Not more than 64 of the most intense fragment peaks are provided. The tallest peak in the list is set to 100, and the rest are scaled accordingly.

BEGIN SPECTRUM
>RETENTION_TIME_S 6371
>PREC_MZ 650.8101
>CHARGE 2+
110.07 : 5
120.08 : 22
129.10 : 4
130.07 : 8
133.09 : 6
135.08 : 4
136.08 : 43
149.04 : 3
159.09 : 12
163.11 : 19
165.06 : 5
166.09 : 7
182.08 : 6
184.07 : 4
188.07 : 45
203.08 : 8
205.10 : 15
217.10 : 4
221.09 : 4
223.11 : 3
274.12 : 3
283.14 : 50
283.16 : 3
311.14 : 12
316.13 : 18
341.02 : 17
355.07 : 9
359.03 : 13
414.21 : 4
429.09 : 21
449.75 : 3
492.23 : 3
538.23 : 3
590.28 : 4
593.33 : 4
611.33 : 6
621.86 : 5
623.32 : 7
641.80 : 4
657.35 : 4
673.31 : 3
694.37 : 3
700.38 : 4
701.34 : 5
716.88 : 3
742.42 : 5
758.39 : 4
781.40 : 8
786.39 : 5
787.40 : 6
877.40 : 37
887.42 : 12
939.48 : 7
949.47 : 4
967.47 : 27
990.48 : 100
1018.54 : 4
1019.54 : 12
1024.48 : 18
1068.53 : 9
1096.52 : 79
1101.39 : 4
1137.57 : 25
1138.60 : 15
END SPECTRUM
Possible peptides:
1. YFINRSWEW | near certain
Modifications: none
Chemical formula: C64H81N15O15
Theoretical neutral mass: 1299.6037 Da
Error: +1.5 ppm
Intensity explained: 55%
Backbone bonds with an ion: 6 of 8
Protein match: Fatty acyl-CoA reductase 2 (FAR2, Q96K12)
Precursor neutral mass: 1299.606 Da
Peak labels: 205.10 is y1; 877.40 is y6; 990.48 is y7; 311.14 is b2; 694.37 is b5; 781.40 is b6; 967.47 is b7; 1096.52 is b8; 316.13 is y2-H2O; 949.47 is b7-H2O; 283.14 is a2; 939.48 is a7; 1068.53 is a8; 641.80 is parent-H2O²⁺; 274.12 is int(SW); 120.08 is immonium F; 136.08 is immonium Y; 159.09 is immonium W

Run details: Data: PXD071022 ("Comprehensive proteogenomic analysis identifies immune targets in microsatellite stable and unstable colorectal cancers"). organism=Homo sapiens. Sample details: material: primary tumor tissue (colon); clinical group: colorectal adenocarcinoma; extract: HLA class I peptides (W6/32 immunoprecipitation). Enzyme: none (no digestion step). Spectra were acquired on Orbitrap Ascend.